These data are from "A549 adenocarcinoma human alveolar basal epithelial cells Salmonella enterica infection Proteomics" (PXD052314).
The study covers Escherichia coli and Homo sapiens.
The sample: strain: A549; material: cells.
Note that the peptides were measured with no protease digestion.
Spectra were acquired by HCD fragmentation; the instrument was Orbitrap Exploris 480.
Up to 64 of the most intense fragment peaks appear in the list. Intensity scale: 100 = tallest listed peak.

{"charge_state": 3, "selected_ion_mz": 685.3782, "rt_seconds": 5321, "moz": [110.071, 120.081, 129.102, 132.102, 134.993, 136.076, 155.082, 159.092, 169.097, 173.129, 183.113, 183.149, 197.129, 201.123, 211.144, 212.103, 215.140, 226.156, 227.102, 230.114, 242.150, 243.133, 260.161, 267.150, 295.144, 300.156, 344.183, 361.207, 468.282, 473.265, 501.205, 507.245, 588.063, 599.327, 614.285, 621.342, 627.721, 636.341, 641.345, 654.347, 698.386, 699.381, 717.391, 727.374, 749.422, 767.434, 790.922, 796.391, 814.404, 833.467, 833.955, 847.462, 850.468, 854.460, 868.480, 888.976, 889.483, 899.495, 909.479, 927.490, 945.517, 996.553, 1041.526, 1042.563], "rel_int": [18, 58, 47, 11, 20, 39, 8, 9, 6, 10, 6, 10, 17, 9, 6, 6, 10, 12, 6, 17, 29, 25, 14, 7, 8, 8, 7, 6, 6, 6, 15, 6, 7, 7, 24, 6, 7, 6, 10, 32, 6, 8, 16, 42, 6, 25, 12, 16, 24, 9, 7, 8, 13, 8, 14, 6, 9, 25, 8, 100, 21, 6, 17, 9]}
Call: RDNDLISLPKEIGELTQL [99%]
Monoisotopic mass: 2053.1055 Da
Mass error: +3.5 ppm
Protein: Ras suppressor protein 1 (RSU1, Q15404)
Location: 165-182
Protein's organism: Homo sapiens
Measured neutral mass: 2053.113 Da
Order not shown by the fragments: R1-D4, P9-E11, I12-E14
Ions assigned:
132.102 → y1
260.161 → y2
361.207 → y3
501.205 → b4
614.285 → b5
727.374 → b6
814.404 → b7
927.490 → b8
641.345 → b11 2+
790.922 → b14 2+
847.462 → b15 2+
242.150 → y2-H2O
243.133 → y2-NH3
344.183 → y3-NH3
796.391 → b7-H2O
909.479 → b8-H2O
717.391 → b13-H2O 2+
888.976 → b16-H2O 2+
699.381 → a6
899.495 → a8
300.156 → internal EIG
468.282 → internal LPKE
654.347 → internal PKEIGE
889.483 → b16-H2O 2+ isotope